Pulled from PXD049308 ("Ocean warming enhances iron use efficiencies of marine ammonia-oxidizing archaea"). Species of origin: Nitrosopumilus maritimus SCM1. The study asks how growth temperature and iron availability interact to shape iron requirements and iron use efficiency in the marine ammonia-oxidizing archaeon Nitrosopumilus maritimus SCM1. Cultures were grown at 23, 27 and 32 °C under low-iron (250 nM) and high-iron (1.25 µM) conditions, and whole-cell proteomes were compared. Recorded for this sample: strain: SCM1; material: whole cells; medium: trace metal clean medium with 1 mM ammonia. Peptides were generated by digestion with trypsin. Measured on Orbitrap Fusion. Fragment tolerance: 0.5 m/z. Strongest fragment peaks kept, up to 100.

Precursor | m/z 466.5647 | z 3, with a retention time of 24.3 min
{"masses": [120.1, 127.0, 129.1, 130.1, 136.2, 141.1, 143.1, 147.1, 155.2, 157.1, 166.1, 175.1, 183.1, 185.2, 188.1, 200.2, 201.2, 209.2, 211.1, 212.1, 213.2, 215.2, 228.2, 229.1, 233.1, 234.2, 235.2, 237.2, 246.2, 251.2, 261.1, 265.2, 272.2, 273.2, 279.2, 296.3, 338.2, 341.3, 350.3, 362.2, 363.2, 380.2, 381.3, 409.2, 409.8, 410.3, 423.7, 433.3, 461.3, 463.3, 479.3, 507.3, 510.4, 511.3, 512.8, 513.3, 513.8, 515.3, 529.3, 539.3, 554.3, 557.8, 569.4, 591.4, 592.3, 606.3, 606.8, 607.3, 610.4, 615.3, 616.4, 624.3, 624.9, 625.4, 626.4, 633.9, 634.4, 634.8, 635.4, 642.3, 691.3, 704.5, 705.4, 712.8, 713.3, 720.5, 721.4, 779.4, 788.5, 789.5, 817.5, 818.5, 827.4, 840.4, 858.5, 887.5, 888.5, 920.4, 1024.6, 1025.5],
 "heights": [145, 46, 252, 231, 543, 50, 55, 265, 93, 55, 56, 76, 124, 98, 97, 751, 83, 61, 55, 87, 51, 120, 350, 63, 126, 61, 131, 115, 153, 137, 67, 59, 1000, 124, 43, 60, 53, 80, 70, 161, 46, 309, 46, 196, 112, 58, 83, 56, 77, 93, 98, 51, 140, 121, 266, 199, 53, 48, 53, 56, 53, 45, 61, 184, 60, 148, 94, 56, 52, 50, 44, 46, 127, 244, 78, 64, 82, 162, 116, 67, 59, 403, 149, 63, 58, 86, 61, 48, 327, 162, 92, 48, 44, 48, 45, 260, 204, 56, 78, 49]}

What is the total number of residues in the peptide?
11 residues.

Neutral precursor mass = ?
Mass (neutral) 1396.672 Da, computed as (m/z − 1.00728) × 3.

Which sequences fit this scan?
MEIHVYDTYVK [confident, 99%]

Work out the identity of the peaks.
147.1	y1
246.2	y2
409.2	y3
510.4	y4
625.4	y5
788.5	y6
887.5	y7
1024.6	y8
512.8	y8^2
569.4	y9^2
380.2	y9^3
633.9	y10^2
261.1	b2
610.4	b5
129.1	y1-H2O
228.2	y2-H2O
233.1	a2
136.2	imm. Y
789.5	y6 isotope
1025.5	y8 isotope

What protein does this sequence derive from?
DUF2024 domain-containing protein (Nmar_1229, A9A1E6), residues 1 to 11.

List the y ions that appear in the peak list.
y1, y2, y3, y4, y5, y6, y7, y8, y9 and y10.